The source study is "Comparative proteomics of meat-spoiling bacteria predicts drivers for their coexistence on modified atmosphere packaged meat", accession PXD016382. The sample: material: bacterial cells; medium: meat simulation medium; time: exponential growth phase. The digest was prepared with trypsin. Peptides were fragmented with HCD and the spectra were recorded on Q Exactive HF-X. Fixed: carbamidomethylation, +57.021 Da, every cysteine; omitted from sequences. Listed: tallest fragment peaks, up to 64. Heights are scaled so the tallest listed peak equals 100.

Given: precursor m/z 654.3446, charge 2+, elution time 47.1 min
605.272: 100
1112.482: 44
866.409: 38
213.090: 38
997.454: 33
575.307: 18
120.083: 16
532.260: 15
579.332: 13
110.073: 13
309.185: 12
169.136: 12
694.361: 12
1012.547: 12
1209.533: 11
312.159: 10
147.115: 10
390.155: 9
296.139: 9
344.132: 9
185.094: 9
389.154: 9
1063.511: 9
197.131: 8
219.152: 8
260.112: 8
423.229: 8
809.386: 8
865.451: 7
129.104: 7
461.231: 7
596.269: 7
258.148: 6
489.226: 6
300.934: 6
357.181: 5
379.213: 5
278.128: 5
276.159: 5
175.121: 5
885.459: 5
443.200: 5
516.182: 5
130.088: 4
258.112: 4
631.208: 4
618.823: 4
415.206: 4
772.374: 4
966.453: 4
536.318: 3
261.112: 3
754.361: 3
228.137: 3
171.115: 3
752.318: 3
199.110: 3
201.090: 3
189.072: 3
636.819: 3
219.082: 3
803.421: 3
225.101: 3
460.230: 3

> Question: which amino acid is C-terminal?
Residue: lysine (K).

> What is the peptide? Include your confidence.
#1 ASHFDTILFEK: 0.99

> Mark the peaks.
[(110.07, "immonium H"), (120.08, "immonium F"), (129.10, "y1-H2O"), (130.09, "y1-NH3"), (147.12, "y1"), (258.15, "y2-H2O"), (276.16, "y2"), (278.13, "b3-H2O"), (296.14, "b3"), (423.23, "y3"), (536.32, "y4"), (575.31, "y9^2+"), (618.82, "y10^2+"), (754.36, "b7-H2O"), (772.37, "b7"), (885.46, "b8"), (1012.55, "y8")]

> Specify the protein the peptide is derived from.
ATP-dependent helicase/nuclease subunit A (addA, A0AAW9JRN0, Carnobacterium maltaromaticum), residues 700 to 710.

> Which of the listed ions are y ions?
y1, y2, y3, y4, y8, y9 and y10.

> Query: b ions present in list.
b3, b7 and b8.

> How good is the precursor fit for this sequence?
theoretical_mz=654.3352; error=+14.4 ppm.